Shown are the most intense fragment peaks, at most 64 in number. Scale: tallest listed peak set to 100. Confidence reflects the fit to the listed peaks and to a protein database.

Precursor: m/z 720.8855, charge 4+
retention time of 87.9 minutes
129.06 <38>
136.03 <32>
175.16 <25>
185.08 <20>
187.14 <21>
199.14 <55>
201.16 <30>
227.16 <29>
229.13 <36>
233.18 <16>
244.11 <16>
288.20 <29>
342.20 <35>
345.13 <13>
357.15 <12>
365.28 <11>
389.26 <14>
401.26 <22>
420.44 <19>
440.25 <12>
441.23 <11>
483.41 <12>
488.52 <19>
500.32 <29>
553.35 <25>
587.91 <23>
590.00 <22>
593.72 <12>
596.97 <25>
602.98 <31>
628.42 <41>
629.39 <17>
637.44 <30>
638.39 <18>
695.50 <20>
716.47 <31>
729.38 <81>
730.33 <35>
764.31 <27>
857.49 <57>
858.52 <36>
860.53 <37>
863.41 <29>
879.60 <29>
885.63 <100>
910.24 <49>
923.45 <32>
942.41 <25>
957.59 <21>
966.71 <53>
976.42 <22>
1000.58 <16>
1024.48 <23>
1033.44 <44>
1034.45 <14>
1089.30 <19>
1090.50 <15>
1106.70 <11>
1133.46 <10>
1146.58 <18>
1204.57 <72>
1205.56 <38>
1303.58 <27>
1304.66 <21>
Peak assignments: 885.63 y23+++; 199.14 a2; 1033.44 y9; 129.06 y1-H2O; 342.20 b3; 923.45 y24+++; 716.47 p-H2O++++; 863.41 b7; 879.60 y16-H2O++ or y23-H2O+++; 227.16 b2; 288.20 y5++; 1303.58 b23++; 596.97 b10++; 553.35 b9++; 976.42 b8; 695.50 y12++; 1089.30 b19++; 1146.58 y10; 1000.58 y18-H2O++; 389.26 y3; 1034.45 y9 isotope
Proposed sequence: ILDDLRHLESVVTN(+0.98)KISEIEADLEK 0.80; other 0.20

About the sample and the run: Digested with trypsin. Acquired on Orbitrap Fusion with HCD. MS2 resolution: low (0.5 m/z tolerance).